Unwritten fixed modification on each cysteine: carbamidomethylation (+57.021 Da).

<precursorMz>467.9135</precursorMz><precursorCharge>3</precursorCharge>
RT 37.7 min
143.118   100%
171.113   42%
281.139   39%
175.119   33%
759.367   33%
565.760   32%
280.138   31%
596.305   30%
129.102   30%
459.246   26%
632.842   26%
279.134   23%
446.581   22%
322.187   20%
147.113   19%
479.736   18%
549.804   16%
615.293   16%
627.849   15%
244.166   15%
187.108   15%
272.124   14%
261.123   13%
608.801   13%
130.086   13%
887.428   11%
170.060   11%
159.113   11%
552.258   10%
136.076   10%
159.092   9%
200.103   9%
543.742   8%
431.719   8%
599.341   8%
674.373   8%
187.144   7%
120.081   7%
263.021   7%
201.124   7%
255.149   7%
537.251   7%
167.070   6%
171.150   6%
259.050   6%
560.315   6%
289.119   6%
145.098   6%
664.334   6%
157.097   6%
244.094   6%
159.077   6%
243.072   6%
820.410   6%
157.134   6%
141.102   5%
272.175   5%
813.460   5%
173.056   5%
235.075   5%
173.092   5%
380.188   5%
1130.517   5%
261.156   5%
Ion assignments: y1 +R (175.12), y5 (560.32), y8 +PGV (813.46), y10++ +ER (549.80), y11++ +V (599.34), y12++ +G (627.85), prec-CH4SO+++ (446.58)
Peptide call: M(+15.99)GVERPGVTNVAR, highly likely
Molecular formula: C57H100N20O19S | Monoisotopic mass: 1400.7194 Da | Protein match: Ribosomal protein S6 kinase alpha-5 (RPS6KA5, O75582) | Protein's organism: Homo sapiens | Neutral mass: 1400.719 Da | Cleavage: one end was not made by the enzyme | Residues whose order the peaks leave open: E4-R5, P6-V8, T9-A12

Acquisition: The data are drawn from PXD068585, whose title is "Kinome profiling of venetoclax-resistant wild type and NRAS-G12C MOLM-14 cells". Origin (species): Homo sapiens. Conditions of this sample: strain: MOLM-14; material: cells; genotype: NRAS G12C; extract: multiplexed kinase inhibitor bead enrichment. The protease used was trypsin. Acquisition details: instrument Q Exactive HF, fragmentation HCD.